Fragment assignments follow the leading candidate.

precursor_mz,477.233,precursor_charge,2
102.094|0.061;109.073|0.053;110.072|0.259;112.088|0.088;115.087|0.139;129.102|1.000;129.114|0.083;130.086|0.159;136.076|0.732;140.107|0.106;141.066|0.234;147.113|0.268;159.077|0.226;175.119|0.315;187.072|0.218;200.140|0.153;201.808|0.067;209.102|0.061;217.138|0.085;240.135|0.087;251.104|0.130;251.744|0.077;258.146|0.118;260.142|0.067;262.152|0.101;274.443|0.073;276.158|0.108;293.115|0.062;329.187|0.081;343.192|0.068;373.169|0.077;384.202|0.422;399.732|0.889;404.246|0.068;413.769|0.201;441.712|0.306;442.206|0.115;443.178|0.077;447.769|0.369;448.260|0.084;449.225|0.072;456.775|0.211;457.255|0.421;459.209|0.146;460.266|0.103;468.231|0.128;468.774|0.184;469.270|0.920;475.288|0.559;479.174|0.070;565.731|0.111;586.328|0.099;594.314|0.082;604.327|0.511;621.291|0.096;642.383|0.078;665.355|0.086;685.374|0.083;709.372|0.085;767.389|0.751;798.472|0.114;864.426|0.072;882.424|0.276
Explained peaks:
- y1-H2O, 129.102
- y1-NH3, 130.086
- immonium Y, 136.076
- y1, 147.113
- a2, 159.077
- b2, 187.072
- y2-H2O, 258.146
- y2, 276.158
- y6^2+, 384.202
- y3, 404.246
- y7^2+, 441.712
- p-H2O^2+, 468.231
- y4, 475.288
- b4, 479.174
- y5-H2O, 586.328
- y5, 604.327
- y6, 767.389
- y7-H2O, 864.426
- y7, 882.424
Peptide matches:
#1 ADYEAKEK (confidence 99%)
Modified residues: none
Calculated monoisotopic mass: 952.4502 Da
Species: Akkermansia muciniphila
Order not shown by the fragments: none

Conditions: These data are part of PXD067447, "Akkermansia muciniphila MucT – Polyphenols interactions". The sample originates from Akkermansia muciniphila ATCC BAA-835. Sample conditions: strain: MucT (ATCC BAA-835); material: cells; medium: basal medium; treatment: vehicle control; time: 21 h. Digested with trypsin. The spectra come from Orbitrap Exploris 480, and fragmentation was by HCD.